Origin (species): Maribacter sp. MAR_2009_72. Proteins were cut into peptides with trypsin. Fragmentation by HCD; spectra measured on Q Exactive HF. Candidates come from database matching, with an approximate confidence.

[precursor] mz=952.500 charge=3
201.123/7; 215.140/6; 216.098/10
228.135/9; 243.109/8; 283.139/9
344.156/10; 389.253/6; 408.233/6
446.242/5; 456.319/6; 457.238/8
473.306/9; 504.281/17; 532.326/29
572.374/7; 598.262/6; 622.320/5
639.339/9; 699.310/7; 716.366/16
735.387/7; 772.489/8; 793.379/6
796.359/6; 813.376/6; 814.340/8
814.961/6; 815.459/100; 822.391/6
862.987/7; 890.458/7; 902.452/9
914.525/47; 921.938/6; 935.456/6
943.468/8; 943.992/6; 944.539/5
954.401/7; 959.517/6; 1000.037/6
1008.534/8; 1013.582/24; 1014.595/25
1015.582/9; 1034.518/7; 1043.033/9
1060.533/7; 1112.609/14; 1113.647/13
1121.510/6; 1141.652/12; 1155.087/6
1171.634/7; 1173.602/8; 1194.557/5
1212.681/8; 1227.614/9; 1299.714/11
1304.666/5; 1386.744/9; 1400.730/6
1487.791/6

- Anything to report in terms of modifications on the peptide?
  Modifications to report: none.

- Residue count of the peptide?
  Residues: 25.

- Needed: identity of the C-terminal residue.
  R = arginine.

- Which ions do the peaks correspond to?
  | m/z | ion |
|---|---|
| 815.459 | y6 |
| 914.525 | y7 |
| 532.326 | y4 |
| 1013.582 | y8 |
| 504.281 | b4 |
| 716.366 | b6 |
| 1112.609 | b10 |
| 1141.652 | y9 |
| 1299.714 | y11 |
| 216.098 | int QS |
| 1386.744 | y12 |
| 1227.614 | b11 |
| 228.135 | int QV |
| 243.109 | int NQ |
| 1212.681 | y10 |
| 201.123 | int SL |
| 1060.533 | b20-H2O++ |
| 389.253 | b3 |
| 921.938 | b17++ |
| 822.391 | b15++ |
| 408.233 | y6++ |

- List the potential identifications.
  1. KFIDPDPSLVDNQSSAQVVPWPFIR [99%]

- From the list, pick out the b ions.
  b3, b4, b6, b10, b11, b15 and b17.

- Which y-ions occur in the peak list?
  y4, y6, y7, y8, y9, y10, y11 and y12.

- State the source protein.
  Starch-binding associating with outer membrane (SAMN05192545_3171, A0ABY0UVZ4, Maribacter dokdonensis), residues 452 to 476; it is shared, with other genes numbering 1.